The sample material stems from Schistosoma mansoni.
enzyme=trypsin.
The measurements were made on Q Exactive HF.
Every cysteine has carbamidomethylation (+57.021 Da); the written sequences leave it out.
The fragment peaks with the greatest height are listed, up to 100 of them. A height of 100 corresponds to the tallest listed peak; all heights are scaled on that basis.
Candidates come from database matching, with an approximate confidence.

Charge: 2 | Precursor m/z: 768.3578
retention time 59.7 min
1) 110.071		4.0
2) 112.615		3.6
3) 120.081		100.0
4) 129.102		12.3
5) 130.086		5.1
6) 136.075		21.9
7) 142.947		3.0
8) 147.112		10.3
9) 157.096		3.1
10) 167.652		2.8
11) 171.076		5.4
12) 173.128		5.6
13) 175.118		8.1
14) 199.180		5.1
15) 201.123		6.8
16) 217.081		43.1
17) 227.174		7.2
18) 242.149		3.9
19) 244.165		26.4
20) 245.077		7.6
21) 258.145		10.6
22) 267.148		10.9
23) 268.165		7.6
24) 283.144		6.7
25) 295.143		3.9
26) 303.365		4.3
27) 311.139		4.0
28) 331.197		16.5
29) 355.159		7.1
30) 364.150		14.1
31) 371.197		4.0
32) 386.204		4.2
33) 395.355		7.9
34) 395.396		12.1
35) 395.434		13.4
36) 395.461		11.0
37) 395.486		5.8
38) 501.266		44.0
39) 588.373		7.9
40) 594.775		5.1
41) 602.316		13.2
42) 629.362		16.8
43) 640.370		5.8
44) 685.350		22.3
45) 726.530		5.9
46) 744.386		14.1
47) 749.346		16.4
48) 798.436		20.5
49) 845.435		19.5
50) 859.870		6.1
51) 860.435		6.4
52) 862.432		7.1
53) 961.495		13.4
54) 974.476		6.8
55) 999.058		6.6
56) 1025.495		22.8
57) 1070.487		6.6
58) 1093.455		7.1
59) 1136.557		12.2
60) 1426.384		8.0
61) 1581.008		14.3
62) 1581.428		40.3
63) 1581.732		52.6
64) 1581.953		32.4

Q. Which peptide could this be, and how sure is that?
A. TDFFYIM(+15.99)TPEQK, probability 99%

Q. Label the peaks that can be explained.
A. Imm-F 120.081; y1-H2O+ 129.102; y1-NH3+ 130.086; Imm-Y 136.075; y1+ 147.112; b2+ 217.081; y2-NH3+ 258.145; internal PEQ 355.159; b3+ 364.150; y3-H2O+ 386.204; y4+ 501.266; y5+ 602.316; y6-CH4SO+ 685.350; y6+ 749.346; y7-CH4SO+ 798.436; y7+ 862.432; y8-CH4SO+ 961.495; y8+ 1025.495

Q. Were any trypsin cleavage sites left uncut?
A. No, none.

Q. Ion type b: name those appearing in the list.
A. b2 and b3.